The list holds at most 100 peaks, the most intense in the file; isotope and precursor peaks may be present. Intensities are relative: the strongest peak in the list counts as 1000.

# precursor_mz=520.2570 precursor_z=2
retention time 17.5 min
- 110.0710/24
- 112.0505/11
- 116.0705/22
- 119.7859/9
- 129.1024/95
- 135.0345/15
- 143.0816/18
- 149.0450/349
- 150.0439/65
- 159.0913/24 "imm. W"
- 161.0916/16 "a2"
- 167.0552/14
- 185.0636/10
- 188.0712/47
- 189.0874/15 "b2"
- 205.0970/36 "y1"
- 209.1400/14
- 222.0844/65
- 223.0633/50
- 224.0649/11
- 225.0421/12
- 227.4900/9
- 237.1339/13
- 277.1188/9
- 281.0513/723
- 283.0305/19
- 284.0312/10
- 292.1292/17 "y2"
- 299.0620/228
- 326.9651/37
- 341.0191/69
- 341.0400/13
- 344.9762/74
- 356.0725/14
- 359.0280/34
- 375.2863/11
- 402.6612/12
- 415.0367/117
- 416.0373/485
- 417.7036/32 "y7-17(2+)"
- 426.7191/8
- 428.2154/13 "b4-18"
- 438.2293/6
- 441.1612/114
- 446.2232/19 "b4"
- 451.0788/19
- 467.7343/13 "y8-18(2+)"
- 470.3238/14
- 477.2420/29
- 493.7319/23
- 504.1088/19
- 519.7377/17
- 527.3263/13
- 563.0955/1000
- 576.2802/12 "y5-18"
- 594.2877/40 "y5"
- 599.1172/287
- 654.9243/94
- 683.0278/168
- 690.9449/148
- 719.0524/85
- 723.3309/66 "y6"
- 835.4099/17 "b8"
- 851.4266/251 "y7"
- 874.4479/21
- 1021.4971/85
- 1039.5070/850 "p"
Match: STKESKSSW
Est. probability: 90%
Calculated mass: 1038.4982 Da; Cleavages seen: 5 of 8; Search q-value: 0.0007; Organism: Homo sapiens; Precursor neutral mass: 1038.499 Da

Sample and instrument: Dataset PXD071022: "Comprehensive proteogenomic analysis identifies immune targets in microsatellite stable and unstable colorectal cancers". This sample is of Homo sapiens origin. No protease was used to prepare these peptides. Spectrometer: Orbitrap Ascend.